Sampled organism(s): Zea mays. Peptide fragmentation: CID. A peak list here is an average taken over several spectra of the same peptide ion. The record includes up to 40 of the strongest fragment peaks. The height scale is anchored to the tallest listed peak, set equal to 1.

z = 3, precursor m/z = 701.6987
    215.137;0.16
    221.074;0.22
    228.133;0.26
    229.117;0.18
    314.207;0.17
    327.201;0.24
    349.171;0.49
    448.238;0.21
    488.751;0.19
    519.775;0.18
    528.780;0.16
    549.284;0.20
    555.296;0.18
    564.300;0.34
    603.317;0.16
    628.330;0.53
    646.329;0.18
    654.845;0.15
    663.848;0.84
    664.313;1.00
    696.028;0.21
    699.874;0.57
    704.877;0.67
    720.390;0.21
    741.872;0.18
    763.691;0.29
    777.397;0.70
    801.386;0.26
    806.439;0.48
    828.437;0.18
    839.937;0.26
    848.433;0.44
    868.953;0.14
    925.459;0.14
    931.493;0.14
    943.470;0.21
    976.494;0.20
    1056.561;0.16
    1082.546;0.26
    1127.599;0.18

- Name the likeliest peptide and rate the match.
  EVTGAKIDELAQAIDTVKSD, near certain

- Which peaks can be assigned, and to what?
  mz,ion
221.074,y2
349.171,y3
448.238,y4
549.284,y5
664.313,y6
777.397,y7
848.433,y8
976.494,y9
488.751,y9(2+)
229.117,b2
943.470,b9
1056.561,b10
528.780,b10(2+)
1127.599,b11
564.300,b11(2+)
628.330,b12(2+)
663.848,b13(2+)
720.390,b14(2+)
828.437,b16(2+)
925.459,b9-H2O
519.775,b10-H2O(2+)
555.296,b11-H2O(2+)
654.845,b13-H2O(2+)
868.953,b17-H2O(2+)
696.028,prec-NH3(3+)

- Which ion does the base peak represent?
  mz=664.313; ion=y6; description=the last 6 residues (DTVKSD), charge 1+

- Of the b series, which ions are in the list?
  b2, b9, b10, b11, b12, b13, b14 and b16.

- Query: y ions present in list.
  y2, y3, y4, y5, y6, y7, y8 and y9.

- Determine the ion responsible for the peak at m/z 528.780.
  The ion observed at m/z 528.780 is b10(2+). It represents the first 10 residues (EVTGAKIDEL), charge 2+.